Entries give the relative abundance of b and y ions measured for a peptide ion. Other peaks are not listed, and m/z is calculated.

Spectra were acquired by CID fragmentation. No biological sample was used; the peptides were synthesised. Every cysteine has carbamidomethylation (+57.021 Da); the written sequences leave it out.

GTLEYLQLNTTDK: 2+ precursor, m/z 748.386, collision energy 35
```text
262.140/5.3 y2+
272.160/12.7 b3+
346.185/1.1 y6++
363.187/19.8 y3+
401.203/15.6 b4+
410.214/26.8 y7++
464.235/26.2 y4+
548.288/6.8 y9++
564.266/35.4 b5+
578.278/91.2 y5+
669.351/95.2 y11++
677.350/75.3 b6+
691.362/83.7 y6+
719.875/100.0 y12++
805.409/32.9 b7+
819.421/68.3 y7+
918.493/60.5 b8+
932.505/67.4 y8+
1032.536/27.8 b9+
1095.568/62.5 y9+
1133.584/27.8 b10+
1224.611/34.4 y10+
1349.658/50.4 b12+
```

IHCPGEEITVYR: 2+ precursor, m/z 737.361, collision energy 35
```text
251.150/29.5 b2+
338.182/2.4 y2+
347.652/0.1 b6++
411.181/41.9 b3+
412.174/6.0 b7++
437.251/1.5 y3+
455.237/0.2 y7++
483.748/0.1 y8++
508.234/0.2 b4+
519.240/0.3 b9++
532.275/0.7 y9++
538.298/3.7 y4+
565.255/0.7 b5+
612.290/37.1 y10++
650.306/0.3 b11++
651.382/4.7 y5+
680.819/27.4 y11++
694.298/2.3 b6+
780.425/4.4 y6+
823.340/1.4 b7+
909.468/1.5 y7+
936.424/3.9 b8+
966.489/5.2 y8+
1037.472/0.5 b9+
1063.542/100.0 y9+
1136.541/2.4 b10+
1223.573/69.1 y10+
1299.604/1.5 b11+
1360.631/0.1 y11+
```

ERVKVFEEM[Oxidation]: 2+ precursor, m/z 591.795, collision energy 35
```text
166.053/2.0 y1+
257.161/0.3 b4++
286.151/14.0 b2+
295.096/19.2 y2+
380.229/3.0 b6++
385.219/8.5 b3+
424.138/5.6 y3+
444.751/8.8 b7++
449.223/0.4 y7++
509.272/39.9 b8++
513.314/38.6 b4+
527.273/100.0 y8++
571.207/43.6 y4+
612.383/52.7 b5+
670.275/12.5 y5+
759.451/50.3 b6+
798.370/6.6 y6+
888.494/61.0 b7+
897.439/11.6 y7+
1017.536/39.9 b8+
```

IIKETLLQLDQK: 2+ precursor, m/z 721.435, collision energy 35
```text
227.175/1.7 b2+
275.171/21.4 y2+
355.270/3.3 b3+
390.198/11.7 y3+
429.258/0.1 y7++
470.297/0.7 b8++
484.313/18.3 b4+
503.282/19.1 y4+
526.839/0.3 b9++
544.303/0.2 y9++
585.361/13.0 b5+
608.351/100.0 y10++
631.341/24.5 y5+
648.382/1.2 b11++
664.893/14.0 y11++
698.445/21.9 b6+
744.425/34.9 y6+
811.529/21.4 b7+
857.509/14.4 y7+
939.587/15.1 b8+
958.557/38.2 y8+
1052.671/18.1 b9+
1087.599/45.1 y9+
1167.698/62.4 b10+
1215.694/18.0 y10+
1295.757/6.0 b11+
1328.778/0.6 y11+
```

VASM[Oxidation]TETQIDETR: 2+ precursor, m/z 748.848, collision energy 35
```text
258.145/2.0 b3+
276.167/18.4 y2+
381.193/0.3 y6++
405.180/22.1 b4+
405.209/22.1 y3+
496.238/0.1 y8++
506.228/3.0 b5+
520.236/73.0 y4+
620.280/13.2 y10++
633.320/40.2 y5+
635.271/13.0 b6+
663.796/100.0 y11++
699.314/14.0 y12++
736.318/4.0 b7+
761.379/28.8 y6+
862.427/80.2 y7+
864.377/15.2 b8+
977.461/32.5 b9+
991.469/35.2 y8+
1092.488/66.9 b10+
1092.517/66.9 y9+
1221.530/12.9 b11+
1239.552/5.2 y10+
1322.578/5.7 b12+
1326.584/9.5 y11+
1397.621/0.3 y12+
```

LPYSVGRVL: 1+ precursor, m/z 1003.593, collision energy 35
```text
374.207/2.6 b3+
387.271/1.5 y3+
444.293/3.2 y4+
461.239/2.8 b4+
543.361/6.6 y5+
560.308/6.7 b5+
617.329/2.7 b6+
630.393/26.4 y6+
773.430/100.0 b7+
793.457/16.1 y7+
872.499/42.9 b8+
890.509/81.8 y8+
```

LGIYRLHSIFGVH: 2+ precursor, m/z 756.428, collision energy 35
```text
255.145/2.6 y2+
284.197/1.2 b3+
312.167/7.6 y3+
330.179/1.2 y6++
427.256/2.3 b7++
447.260/0.3 b4+
455.251/1.2 y8++
459.235/22.4 y4+
470.772/8.1 b8++
527.314/7.9 b9++
533.301/3.1 y9++
572.319/8.1 y5+
600.848/16.0 b10++
603.361/11.2 b5+
614.833/10.1 y10++
629.359/64.6 b11++
659.351/26.4 y6+
671.375/20.0 y11++
678.893/62.2 b12++
699.886/10.2 y12++
716.445/20.7 b6+
796.410/12.0 y7+
853.504/40.6 b7+
909.494/6.0 y8+
940.536/12.7 b8+
1053.620/38.8 b9+
1065.595/3.2 y9+
1200.689/23.1 b10+
1228.659/0.9 y10+
1257.710/8.5 b11+
1341.743/0.3 y11+
1356.779/100.0 b12+
```

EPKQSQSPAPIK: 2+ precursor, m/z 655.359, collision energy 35
```text
227.103/0.9 b2+
260.197/0.7 y2+
355.198/1.7 b3+
357.250/8.4 y3+
414.235/0.2 y8++
428.287/1.0 y4+
477.238/0.2 b9++
478.264/1.8 y9++
483.256/1.4 b4+
525.340/8.6 y5+
542.311/48.9 y10++
570.288/0.6 b5+
582.306/3.9 b11++
590.838/100.0 y11++
612.372/10.7 y6+
698.347/1.0 b6+
740.430/2.4 y7+
785.379/0.5 b7+
827.462/9.4 y8+
882.432/0.1 b8+
953.469/1.9 b9+
955.521/9.5 y9+
1050.521/0.7 b10+
1083.616/1.5 y10+
1163.605/3.1 b11+
1180.668/0.4 y11+
```

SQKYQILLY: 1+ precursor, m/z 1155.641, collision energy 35
```text
344.193/0.4 b3+
408.249/0.1 y3+
507.256/2.3 b4+
521.333/0.1 y4+
635.315/4.7 b5+
649.392/0.6 y5+
748.399/21.6 b6+
812.455/1.0 y6+
861.483/38.5 b7+
940.550/6.7 y7+
974.567/100.0 b8+
1068.609/0.1 y8+
```

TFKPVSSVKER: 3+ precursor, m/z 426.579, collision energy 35
```text
175.119/10.6 y1+
189.113/0.3 b3++
216.632/1.8 y3++
249.123/12.9 b2+
266.166/2.9 y4++
287.173/1.9 b5++
304.162/14.4 y2+
309.682/4.8 y5++
330.689/0.8 b6++
353.198/10.2 y6++
374.205/2.4 b7++
377.218/2.0 b3+
402.732/7.3 y7++
432.257/9.8 y3+
451.259/100.0 y8++
474.271/3.6 b4+
515.306/92.1 y9++
531.325/5.8 y4+
552.308/7.8 b10++
573.340/4.1 b5+
588.840/11.5 y10++
618.357/3.7 y5+
660.372/1.5 b6+
705.389/10.0 y6+
747.404/3.1 b7+
804.457/1.8 y7+
846.472/1.6 b8+
901.510/2.6 y8+
974.567/0.2 b9+
```

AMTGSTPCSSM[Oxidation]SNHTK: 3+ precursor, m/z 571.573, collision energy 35
```text
203.085/5.2 b2+
248.160/0.4 y2+
250.135/0.1 y4++
293.651/0.1 y5++
304.133/1.7 b3+
361.154/0.4 b4+
367.169/0.1 y6++
385.219/0.3 y3+
410.685/0.6 y7++
448.186/0.3 b5+
454.201/0.8 y8++
549.234/2.1 b6+
582.742/3.0 y10++
586.294/0.7 y5+
633.266/1.9 y11++
676.782/5.4 y12++
705.293/15.5 y13++
733.279/0.6 b14++
733.330/0.6 y6+
755.817/100.0 y14++
783.803/0.6 b15++
806.317/0.1 b8+
820.362/0.2 y7+
821.337/0.5 y15++
907.394/0.4 y8+
1127.417/0.1 b11+
```